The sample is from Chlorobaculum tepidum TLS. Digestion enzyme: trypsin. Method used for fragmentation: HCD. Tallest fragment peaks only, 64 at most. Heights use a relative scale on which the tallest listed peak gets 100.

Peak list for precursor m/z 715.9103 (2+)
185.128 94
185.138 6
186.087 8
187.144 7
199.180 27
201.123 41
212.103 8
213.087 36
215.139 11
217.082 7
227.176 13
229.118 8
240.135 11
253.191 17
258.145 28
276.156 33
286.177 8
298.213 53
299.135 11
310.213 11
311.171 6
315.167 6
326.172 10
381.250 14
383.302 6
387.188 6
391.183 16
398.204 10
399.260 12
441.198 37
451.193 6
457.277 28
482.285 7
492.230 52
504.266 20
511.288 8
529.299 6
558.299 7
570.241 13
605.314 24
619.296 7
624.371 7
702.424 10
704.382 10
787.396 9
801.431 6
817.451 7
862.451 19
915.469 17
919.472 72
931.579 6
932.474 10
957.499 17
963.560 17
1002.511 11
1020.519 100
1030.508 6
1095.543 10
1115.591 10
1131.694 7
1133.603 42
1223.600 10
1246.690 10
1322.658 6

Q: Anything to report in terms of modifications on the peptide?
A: No.

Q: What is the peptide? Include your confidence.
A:
1) IAILTGGTVISEEK 99%

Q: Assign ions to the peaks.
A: b2+ 185.128, internal LT-CO 187.144, internal IL-CO 199.180, internal TV 201.123, internal LT 215.139, internal SE 217.082, internal IL 227.176, y2-H2O+ 258.145, y2+ 276.156, b3+ 298.213, internal GGTV 315.167, y3-H2O+ 387.188, internal AILT 399.260, y4+ 492.230, y11-H2O++ 558.299, y5+ 605.314, y6+ 704.382, y8+ 862.451, y9+ 919.472, y10-H2O+ 1002.511, y10+ 1020.519, y11-H2O+ 1115.591, y11+ 1133.603, y12+ 1246.690

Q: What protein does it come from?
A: Chaperonin GroEL (groEL, Q8KF02), residues 292 to 305.